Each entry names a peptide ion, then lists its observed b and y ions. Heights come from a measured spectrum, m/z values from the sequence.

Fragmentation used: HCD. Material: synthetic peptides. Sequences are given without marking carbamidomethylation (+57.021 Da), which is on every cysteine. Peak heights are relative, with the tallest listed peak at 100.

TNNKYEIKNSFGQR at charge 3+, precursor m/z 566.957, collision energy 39
175.119(32) y1
216.098(21) b2
303.178(4) y2
330.141(4) b3
360.199(30) y3
418.722(12) y7 2+
432.217(1) b7 2+
458.236(4) b4
475.264(3) y8 2+
507.267(29) y4
539.786(2) y9 2+
594.299(63) y5
621.299(14) b5
621.317(14) y10 2+
685.365(6) y11 2+
708.342(100) y6
742.386(5) y12 2+
750.342(13) b6
799.408(1) y13 2+
836.437(31) y7
863.426(3) b7
949.521(15) y8
1078.564(13) y9
1241.627(10) y10

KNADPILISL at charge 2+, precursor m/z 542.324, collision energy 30
132.102(17) y1
219.134(97) y2
243.145(1) b2
320.177(4) b6 2+
332.218(10) y3
376.719(18) b7 2+
429.209(15) b4
433.261(6) b8 2+
445.302(1) y4
476.777(11) b9 2+
526.262(4) b5
639.346(50) b6
752.430(100) b7
865.514(54) b8
952.546(6) b9

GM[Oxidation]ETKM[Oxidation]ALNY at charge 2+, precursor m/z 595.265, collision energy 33
182.081(100) y1
205.064(59) b2
296.124(74) y2
334.107(17) b3
355.646(12) b6 2+
391.165(25) b7 2+
409.208(5) y3
435.154(26) b4
447.707(8) b8 2+
563.249(23) b5
710.285(21) b6
755.376(9) y6
781.322(91) b7
856.423(12) y7
894.406(52) b8
985.466(14) y8
1008.449(25) b9

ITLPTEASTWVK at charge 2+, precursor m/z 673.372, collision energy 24
147.113(26) y1
215.139(19) b2
246.181(1) y2
328.223(4) b3
425.276(1) b4
432.261(1) y3
509.764(85) y9 2+
533.308(1) y4
566.306(60) y10 2+
616.830(1) y11 2+
620.340(4) y5
691.377(4) y6
820.420(4) y7
921.468(7) y8
1018.520(100) y9
1131.604(14) y10
1232.652(5) y11